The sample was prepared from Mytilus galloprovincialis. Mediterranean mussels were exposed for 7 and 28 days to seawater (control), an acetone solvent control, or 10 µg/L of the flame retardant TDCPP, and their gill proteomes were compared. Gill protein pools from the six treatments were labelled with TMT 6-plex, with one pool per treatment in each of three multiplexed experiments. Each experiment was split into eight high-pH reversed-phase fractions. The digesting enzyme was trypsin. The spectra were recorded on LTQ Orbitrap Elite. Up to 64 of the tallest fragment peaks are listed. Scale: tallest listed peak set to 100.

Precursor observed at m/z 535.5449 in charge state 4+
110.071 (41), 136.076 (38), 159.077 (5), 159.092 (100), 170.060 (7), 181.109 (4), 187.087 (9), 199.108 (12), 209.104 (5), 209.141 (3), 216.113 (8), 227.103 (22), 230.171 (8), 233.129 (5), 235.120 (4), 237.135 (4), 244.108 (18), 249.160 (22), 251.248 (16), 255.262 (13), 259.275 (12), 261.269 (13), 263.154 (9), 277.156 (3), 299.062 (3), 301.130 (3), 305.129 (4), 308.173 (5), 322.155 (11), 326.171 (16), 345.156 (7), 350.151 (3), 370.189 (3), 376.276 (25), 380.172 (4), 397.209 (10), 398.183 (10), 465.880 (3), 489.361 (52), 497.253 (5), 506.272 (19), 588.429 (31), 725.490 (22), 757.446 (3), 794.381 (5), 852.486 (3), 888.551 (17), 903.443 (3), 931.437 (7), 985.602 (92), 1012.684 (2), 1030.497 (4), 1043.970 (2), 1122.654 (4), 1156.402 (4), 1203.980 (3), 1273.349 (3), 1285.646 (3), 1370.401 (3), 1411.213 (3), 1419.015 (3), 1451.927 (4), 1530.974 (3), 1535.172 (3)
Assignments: 159.092 immonium W, 985.602 y6, 489.361 y2, 110.071 immonium H, 136.076 immonium Y, 588.429 y3, 376.276 y1, 227.103 internal-PE, 725.490 y4, 249.160 internal-YL-CO, 244.108 internal-GW, 888.551 y5, 326.171 internal-PEV, 199.108 internal-PE-CO, 322.155 internal-WY-CO, 398.183 internal-HPY, 397.209 internal-PEVA, 216.113 internal-GW-CO, 230.171 tag ion, 345.156 b3, 159.077 b2, 497.253 internal-PYHV, 308.173 internal-VAH, 209.104 internal-AH, 1122.654 y7, 181.109 internal-AH-CO, 235.120 internal-HP, 237.135 internal-HV, 301.130 internal-YH, 277.156 internal-YL, 350.151 internal-WY, 209.141 internal-HV-CO
Top hit: TGWYLPEVAHPYHVLK(tmt), probability 99%
Mods: a TMT 6/10/11-plex tag on K16; Chemical formula: C101[13C]4H152N23[15N]O24; Calculated monoisotopic mass: 2138.1516 Da; Mass error: -0.5 ppm; Intensity explained: 77%; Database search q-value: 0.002; Taxon: Mytilus galloprovincialis; Observed mass: 2138.150 Da